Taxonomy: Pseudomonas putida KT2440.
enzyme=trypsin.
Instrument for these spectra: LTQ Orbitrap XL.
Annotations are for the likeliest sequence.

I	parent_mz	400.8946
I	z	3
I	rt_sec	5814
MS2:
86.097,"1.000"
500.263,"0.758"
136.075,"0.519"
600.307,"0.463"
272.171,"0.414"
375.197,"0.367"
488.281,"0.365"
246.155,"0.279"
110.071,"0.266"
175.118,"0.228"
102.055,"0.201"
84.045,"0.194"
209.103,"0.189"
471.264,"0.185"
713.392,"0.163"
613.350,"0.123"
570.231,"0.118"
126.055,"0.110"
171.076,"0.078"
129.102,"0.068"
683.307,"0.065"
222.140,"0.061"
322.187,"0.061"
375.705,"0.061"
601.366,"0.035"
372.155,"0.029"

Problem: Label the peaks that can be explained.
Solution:
| m/z | ion |
|---|---|
| 175.118 | y1+ |
| 246.155 | y2+ |
| 375.197 | y3+ |
| 488.281 | y4+ |
| 601.366 | y5+ |
| 471.264 | b5+ |
| 600.307 | b6+ |
| 713.392 | b7+ |
| 84.045 | imm. E-H2O |
| 86.097 | imm. L/I |
| 102.055 | imm. E |

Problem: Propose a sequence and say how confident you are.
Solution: SRGAVELLEAR (prob. 0.99)

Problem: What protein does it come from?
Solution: Arsenate reductase (yfgD, Q88MC8), residues 15 to 25.

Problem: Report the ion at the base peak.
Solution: m/z 86.097 is labelled imm. L/I, which refers to the immonium ion of leucine or isoleucine.

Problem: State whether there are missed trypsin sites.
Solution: 1, C-terminal to R2.

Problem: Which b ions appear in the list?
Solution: b5, b6 and b7.